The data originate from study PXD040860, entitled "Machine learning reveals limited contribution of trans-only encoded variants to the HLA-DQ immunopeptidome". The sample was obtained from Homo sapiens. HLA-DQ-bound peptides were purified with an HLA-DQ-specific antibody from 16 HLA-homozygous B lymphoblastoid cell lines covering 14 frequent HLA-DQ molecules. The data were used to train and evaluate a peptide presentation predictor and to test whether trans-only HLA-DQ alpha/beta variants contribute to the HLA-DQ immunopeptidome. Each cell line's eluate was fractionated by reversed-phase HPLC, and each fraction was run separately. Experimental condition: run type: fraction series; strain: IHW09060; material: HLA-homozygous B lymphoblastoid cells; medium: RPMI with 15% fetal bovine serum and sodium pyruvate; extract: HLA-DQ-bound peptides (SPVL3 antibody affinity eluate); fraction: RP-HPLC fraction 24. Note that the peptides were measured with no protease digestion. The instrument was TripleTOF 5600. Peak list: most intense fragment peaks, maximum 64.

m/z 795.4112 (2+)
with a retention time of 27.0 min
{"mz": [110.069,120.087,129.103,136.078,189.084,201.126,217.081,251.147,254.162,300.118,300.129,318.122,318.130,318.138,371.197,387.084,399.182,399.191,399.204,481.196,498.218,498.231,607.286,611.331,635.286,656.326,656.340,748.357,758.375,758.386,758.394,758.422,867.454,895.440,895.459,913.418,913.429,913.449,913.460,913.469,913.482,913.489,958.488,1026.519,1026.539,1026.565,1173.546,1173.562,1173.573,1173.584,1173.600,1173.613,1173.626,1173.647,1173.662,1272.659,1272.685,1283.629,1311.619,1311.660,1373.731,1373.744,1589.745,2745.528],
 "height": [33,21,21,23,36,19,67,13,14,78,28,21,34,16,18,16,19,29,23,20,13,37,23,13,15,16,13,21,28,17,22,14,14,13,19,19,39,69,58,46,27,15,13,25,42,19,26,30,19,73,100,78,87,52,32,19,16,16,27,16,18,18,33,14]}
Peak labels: 913.449 y7, 1026.539 y8 +L, 1173.600 y9 +F, 1272.685 y10 +V, 1373.731 y11 +T, 217.081 b2 +SE, 318.130 b3 +T, 1311.619 b11, 656.326 b11++, 895.440 y7-H2O, 300.118 b3-H2O, 399.191 b4-H2O, 913.482 b8-NH3, 189.084 a2, 1283.629 a11, 498.231 int. PRED, 635.286 int. PREDH, 110.069 Imm-H
Candidate: SETVFLPREDHLF (99%)
Modifications: none | Chemical formula: C73H108N18O22 | Monoisotopic mass: 1588.7886 Da | Mass error: +12.1 ppm | Bond coverage: 6 of 12 | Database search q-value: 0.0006 | Organism: Homo sapiens | Observed mass: 1588.808 Da | Stretches of unproven order: S1-E2, P7-H11, L12-F13